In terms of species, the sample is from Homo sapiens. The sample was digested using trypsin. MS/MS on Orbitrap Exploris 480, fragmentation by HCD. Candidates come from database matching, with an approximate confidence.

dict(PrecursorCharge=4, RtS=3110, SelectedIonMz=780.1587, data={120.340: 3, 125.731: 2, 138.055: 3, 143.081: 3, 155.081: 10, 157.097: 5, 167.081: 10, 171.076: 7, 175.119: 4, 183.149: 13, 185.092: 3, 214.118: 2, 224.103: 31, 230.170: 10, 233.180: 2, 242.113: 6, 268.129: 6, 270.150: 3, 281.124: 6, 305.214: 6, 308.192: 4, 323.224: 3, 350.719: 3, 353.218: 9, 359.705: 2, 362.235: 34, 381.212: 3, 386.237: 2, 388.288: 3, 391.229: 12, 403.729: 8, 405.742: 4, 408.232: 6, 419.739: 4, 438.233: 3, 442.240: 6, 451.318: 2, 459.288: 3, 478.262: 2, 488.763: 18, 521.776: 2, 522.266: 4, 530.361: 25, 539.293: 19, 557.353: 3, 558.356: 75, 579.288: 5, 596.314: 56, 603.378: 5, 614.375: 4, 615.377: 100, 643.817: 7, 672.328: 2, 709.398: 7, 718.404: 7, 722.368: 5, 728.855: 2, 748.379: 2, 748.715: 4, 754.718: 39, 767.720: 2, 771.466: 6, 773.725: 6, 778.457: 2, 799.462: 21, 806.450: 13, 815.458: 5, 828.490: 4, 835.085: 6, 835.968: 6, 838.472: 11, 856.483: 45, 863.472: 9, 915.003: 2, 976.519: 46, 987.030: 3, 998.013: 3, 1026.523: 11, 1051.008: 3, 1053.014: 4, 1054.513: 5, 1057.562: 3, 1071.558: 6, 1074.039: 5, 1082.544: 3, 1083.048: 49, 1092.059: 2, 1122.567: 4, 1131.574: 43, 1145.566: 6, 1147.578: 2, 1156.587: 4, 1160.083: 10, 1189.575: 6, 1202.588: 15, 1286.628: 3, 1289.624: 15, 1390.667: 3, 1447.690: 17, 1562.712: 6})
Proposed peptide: no peptide assigned
Neutral mass: 3116.606 Da